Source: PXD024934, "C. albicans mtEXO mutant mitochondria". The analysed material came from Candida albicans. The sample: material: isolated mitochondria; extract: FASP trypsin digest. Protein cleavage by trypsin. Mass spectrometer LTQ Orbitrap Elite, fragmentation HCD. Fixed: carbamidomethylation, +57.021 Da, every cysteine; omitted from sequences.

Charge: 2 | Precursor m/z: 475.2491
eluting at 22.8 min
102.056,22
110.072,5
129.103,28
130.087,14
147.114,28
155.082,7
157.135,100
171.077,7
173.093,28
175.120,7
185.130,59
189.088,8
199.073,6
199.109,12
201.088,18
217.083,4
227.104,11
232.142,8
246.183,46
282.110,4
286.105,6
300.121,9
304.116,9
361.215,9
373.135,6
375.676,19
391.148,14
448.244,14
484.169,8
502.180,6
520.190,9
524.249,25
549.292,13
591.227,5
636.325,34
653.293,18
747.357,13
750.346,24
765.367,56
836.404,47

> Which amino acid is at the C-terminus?
K, that is, lysine.

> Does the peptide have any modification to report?
Negative.

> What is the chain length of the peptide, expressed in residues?
Number of residues: 9.

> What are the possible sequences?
{"LAESTSDVK": "99%"}

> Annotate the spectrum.
102.06 (imm. E), 129.10 (y1-18), 130.09 (y1-17), 147.11 (y1), 157.14 (a2), 171.08 (internal-ST-18), 173.09 (internal-AE-28), 185.13 (b2), 189.09 (internal-ST), 199.07 (internal-ES-18), 201.09 (internal-AE), 217.08 (internal-ES), 246.18 (y2), 286.11 (internal-TSD-18), 304.12 (internal-TSD), 361.22 (y3), 391.15 (internal-STSD), 448.24 (y4), 549.29 (y5), 636.33 (y6), 747.36 (y7-18), 765.37 (y7), 836.40 (y8)